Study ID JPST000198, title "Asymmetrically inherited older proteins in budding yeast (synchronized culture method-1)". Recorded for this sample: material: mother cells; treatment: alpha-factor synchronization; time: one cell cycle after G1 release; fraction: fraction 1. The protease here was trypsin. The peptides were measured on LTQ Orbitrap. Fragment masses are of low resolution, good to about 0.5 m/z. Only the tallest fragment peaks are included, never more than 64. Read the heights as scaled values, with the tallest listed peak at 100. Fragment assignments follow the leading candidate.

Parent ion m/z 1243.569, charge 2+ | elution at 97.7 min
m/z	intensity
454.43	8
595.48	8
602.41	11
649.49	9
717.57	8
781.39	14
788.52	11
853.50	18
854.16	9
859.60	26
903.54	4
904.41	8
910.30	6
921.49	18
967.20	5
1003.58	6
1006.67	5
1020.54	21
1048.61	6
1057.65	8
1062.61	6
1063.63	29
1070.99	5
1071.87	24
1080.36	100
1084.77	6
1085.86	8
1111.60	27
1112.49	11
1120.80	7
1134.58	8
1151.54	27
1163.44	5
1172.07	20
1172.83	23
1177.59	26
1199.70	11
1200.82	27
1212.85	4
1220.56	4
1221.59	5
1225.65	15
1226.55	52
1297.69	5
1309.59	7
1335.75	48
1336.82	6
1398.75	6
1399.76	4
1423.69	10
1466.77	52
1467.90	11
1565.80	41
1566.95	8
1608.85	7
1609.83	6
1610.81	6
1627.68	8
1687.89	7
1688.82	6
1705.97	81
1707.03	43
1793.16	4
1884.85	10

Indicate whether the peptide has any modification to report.
Yes, it is modified: carbamidomethylation on C4.

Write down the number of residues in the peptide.
24 residues.

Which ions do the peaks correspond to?
602.41,y6
717.57,y7 +D
788.52,y8 +A
859.60,y9 +A
1006.67,y10 +F
1063.63,y11 +G
1177.59,y12 +N
1335.75,y14 +SA
1466.77,y15 +M
1565.80,y16 +V
1120.80,y22^2
921.49,b8
1020.54,b9 +V
1151.54,b10 +M
1309.59,b12 +SA
1423.69,b13 +N
1627.68,b15 +GF
1884.85,b18 +AAD
1111.60,y22-18^2
903.54,b8-18
904.41,b8-17
1003.58,b9-17
1134.58,b10-17
1220.56,b11-18
1221.59,b11-17
1336.82,y14 13C
1467.90,y15 13C
1566.95,y16 13C

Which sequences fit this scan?
VFDC[+57.0215]GDNIVMSANGFAADGDALVK - very strong

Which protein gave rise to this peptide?
Proteasome subunit beta type-6 (PRE7, P23724), residues 62 to 85.

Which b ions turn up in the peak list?
b8, b9, b10, b12, b13, b15 and b18.

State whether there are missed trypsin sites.
There are none.